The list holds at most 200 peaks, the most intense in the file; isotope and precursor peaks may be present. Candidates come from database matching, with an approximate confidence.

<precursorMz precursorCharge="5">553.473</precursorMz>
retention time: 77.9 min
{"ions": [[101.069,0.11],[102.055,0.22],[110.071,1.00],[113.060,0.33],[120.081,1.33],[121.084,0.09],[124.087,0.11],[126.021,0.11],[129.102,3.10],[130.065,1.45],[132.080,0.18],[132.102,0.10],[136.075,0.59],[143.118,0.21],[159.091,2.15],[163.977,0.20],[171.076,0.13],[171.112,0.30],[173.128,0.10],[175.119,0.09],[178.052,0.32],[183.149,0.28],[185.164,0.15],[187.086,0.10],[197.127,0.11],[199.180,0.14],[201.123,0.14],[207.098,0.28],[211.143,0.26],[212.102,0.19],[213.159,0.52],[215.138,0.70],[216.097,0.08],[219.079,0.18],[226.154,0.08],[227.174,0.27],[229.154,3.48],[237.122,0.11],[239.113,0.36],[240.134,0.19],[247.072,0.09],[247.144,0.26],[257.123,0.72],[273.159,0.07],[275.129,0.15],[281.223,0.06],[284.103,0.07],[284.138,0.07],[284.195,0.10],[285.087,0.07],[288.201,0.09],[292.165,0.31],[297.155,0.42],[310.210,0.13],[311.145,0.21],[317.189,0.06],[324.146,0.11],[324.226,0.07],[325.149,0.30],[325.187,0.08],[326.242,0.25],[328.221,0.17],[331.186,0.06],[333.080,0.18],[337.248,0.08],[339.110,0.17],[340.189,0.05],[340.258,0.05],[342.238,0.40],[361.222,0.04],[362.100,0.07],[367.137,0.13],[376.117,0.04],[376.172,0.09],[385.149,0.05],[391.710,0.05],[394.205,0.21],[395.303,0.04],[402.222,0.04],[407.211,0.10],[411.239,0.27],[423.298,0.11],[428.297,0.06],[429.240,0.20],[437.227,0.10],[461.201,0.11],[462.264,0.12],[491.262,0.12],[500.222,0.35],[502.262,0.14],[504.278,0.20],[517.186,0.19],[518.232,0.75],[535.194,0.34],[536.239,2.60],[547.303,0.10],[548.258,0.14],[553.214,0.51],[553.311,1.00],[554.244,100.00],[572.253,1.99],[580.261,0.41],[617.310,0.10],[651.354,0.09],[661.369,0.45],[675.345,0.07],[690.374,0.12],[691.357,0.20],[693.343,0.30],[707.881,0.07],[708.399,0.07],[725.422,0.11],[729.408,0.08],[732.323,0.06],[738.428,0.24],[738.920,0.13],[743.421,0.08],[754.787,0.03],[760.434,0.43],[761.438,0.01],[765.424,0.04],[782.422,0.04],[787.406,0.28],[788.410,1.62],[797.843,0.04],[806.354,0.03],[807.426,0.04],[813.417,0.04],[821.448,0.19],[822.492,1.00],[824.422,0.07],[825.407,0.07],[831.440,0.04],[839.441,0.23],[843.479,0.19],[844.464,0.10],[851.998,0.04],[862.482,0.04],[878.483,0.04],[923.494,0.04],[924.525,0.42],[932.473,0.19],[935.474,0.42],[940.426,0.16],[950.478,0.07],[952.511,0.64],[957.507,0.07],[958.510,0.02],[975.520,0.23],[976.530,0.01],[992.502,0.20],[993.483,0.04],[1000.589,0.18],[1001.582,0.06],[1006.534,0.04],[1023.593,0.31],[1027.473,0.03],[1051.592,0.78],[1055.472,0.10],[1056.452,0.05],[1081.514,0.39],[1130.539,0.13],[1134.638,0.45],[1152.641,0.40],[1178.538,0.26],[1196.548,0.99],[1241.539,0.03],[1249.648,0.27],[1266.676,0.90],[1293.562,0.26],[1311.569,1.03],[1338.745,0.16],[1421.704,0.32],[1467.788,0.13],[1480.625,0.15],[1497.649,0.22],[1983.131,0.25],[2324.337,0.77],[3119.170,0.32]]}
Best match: KYPIEHGIITNWDDMEKIWHHT
Reliability: 0.99
Other possibilities: none
Mods: none | Molecular formula: C127H183N33O35S | Theoretical neutral mass: 2762.3275 Da | Share of listed intensity explained: 9% | Bonds covered: 12 of 21 | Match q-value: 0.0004
Fragment assignments:
- y1-H2O, 102.055
- imm. H, 110.071
- imm. Y, 136.075
- imm. W, 159.091
- y2-H2O, 239.113
- y2, 257.123
- int GII, 284.195
- b2, 292.165
- int IIT-H2O, 310.210
- int IIT, 328.221
- a3, 361.222
- int DDM, 362.100
- int DME, 376.117
- y3-H2O, 376.172
- y6-H2O^2+, 402.222
- int IWH, 437.227
- int WHH, 461.201
- y4, 580.261
- y5-H2O, 675.345
- y5, 693.343
- y12-NH3^2+, 797.843
- y12^2+, 806.354
- b7-H2O, 807.426
- y6, 821.448
- y7-H2O, 932.473
- y7, 950.478
- a9, 1023.593
- b17-NH3^2+, 1027.473
- b9, 1051.592
- y8, 1081.514
- b10-H2O, 1134.638
- b10, 1152.641
- y9-H2O, 1178.538
- y9, 1196.548
- b11-NH3, 1249.648
- b11, 1266.676
- y10-H2O, 1293.562
- y10, 1311.569
- y11-NH3, 1480.625
- y11, 1497.649

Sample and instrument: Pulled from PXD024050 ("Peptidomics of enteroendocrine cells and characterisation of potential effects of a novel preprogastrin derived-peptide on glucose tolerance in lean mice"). organism=Mus musculus. The peptides went into the measurement without being digested by a protease. Instrument: Q Exactive.